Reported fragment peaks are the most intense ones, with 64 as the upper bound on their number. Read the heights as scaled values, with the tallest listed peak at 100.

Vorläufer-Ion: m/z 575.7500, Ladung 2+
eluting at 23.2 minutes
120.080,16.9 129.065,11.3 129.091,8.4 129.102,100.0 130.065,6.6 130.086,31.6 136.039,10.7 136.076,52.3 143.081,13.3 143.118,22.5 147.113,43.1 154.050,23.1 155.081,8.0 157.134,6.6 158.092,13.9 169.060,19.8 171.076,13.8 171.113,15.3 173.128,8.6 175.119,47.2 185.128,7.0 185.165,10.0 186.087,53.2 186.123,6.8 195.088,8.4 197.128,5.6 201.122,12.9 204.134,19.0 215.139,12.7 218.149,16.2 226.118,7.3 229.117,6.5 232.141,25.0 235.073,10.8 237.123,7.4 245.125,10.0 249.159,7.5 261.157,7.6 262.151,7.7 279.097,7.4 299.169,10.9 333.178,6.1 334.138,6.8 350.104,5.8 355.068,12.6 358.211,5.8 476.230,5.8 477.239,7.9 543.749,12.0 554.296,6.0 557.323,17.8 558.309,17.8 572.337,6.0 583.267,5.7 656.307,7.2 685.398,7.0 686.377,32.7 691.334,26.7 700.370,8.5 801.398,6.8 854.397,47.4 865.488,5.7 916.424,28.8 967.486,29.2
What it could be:
1. SM[Oxidation]DDPLEEAK - very high
Modifications: oxidation on M2
Elemental formula: C46H75N11O21S
Calculated monoisotopic mass: 1149.4860 Da
Error: -0.5 ppm
Share of listed intensity explained: 31%
Precursor neutral mass: 1149.485 Da
Order not shown by the fragments: S1-M2, P5-L6
Fragment annotation: y1 147.113 | y2 218.149 | y4 476.230 | y6 686.377 | y7 801.398 | y8 916.424 | b2 235.073 | b3 350.104 | y1-H2O 129.102 | y1-NH3 130.086 | y2-NH3 201.122 | b2-CH4SO 171.076 | parent-CH4SO^2+ 543.749

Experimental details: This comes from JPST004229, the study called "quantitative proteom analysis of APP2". Material from Arabidopsis thaliana was analysed. Enzyme used for proteolysis: trypsin. MS/MS on Orbitrap Exploris 480, fragmentation by HCD.